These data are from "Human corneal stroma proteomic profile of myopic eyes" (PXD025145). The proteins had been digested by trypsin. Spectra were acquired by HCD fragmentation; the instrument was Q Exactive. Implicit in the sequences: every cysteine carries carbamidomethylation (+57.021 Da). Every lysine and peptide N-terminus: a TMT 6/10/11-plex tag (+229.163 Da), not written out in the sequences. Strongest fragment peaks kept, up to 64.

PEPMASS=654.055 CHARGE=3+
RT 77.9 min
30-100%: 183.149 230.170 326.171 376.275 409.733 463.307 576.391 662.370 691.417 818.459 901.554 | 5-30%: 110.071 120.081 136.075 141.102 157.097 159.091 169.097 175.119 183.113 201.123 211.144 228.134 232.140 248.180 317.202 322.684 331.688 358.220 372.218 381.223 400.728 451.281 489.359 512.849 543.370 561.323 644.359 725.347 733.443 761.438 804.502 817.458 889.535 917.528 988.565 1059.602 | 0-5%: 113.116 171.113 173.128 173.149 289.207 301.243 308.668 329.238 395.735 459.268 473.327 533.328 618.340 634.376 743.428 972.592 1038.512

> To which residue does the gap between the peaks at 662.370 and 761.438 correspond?
The gap is 99.068, which matches valine (V), residue mass 99.068.

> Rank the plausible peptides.
SPFTVGVAAPLDLSK
Confidence: firm

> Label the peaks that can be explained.
y1 = 376.275; y2 = 463.307; y3 = 576.391; y4 = 691.417; y5 = 804.502; y6 = 901.554; y6^2+ = 451.281; y7 = 972.592; b1 = 317.202; b3 = 561.323; b4 = 662.370; b5 = 761.438; b6 = 818.459; b7 = 917.528; b8 = 988.565; b9 = 1059.602; b4-H2O = 644.359; b5-H2O = 743.428; a1 = 289.207; a3 = 533.328; a4 = 634.376; a5 = 733.443; a7 = 889.535; int AP-CO = 141.102; int VG = 157.097; int AP = 169.097; int VA = 171.113; int TV-CO = 173.128; int TV-H2O = 183.113; int PL-CO = 183.149; int TV = 201.123; int PL = 211.144; int GVA = 228.134; int PLD = 326.171; imm. F = 120.081; whole tag = 230.170

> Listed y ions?
y1, y2, y3, y4, y5, y6 and y7.

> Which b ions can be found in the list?
b1, b3, b4, b5, b6, b7, b8 and b9.